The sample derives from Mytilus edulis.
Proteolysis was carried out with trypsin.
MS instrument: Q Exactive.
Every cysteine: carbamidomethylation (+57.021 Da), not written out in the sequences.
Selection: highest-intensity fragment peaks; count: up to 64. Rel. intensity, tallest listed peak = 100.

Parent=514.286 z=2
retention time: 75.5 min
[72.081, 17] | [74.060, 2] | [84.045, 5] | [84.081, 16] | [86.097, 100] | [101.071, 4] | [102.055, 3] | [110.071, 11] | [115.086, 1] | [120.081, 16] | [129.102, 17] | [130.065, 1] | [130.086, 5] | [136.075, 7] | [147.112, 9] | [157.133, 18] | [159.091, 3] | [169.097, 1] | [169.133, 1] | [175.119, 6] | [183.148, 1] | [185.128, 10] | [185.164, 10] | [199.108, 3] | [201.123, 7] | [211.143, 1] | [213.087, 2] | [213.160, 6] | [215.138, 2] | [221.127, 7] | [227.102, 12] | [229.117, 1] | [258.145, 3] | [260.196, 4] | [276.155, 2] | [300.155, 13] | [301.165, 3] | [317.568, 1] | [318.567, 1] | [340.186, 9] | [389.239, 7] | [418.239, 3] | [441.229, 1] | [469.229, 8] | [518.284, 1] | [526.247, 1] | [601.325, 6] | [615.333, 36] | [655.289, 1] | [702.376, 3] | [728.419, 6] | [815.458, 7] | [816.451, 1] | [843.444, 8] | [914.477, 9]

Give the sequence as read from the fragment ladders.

From precursor m/z 514.286 and charge 2+, the neutral mass comes to 1026.557 Da.

Reading the y ions from the C-terminus, with water plus a proton (19.018) as the start:
y1 147.112: +128.094 = K
y2 276.155: +129.043 = E
y3 389.239: +113.084 = L/I
y4 518.284: +129.045 = E
y5 615.333: +97.049 = P
y6 728.419: +113.086 = L/I
y7 843.444: +115.025 = D
y8 914.477: +71.033 = A
Difference between MH+ and the last y ion: 113.09 = L/I

b ladder as read from the N-terminus, with a proton (1.007) as the base:
b2 185.128: +184.121 = tentatively A + L/I, order unknown
b3 300.155: +115.027 = D

IADIPELEK, calculated mass 1026.560 Da, is the peptide that was matched. The masses do not tell L from I, so that choice is not read from the ladders.

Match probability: 99%
Annotated peaks:
E-H2O immonium	84.045
K-NH3 immonium	84.081
L/I immonium	86.097
E immonium	102.055
y1-H2O	129.102
y1-NH3	130.086
y1	147.112
a2	157.133
internal IP-CO	183.148
b2	185.128
internal PE-CO	199.108
internal DI-CO	201.123
internal IP	211.143
internal PE	227.102
internal DI	229.117
y2-H2O	258.145
y2	276.155
b3	300.155
internal IPE	340.186
y3	389.239
internal PELE	469.229
y4	518.284
y5	615.333
y6	728.419
y7	843.444
y8	914.477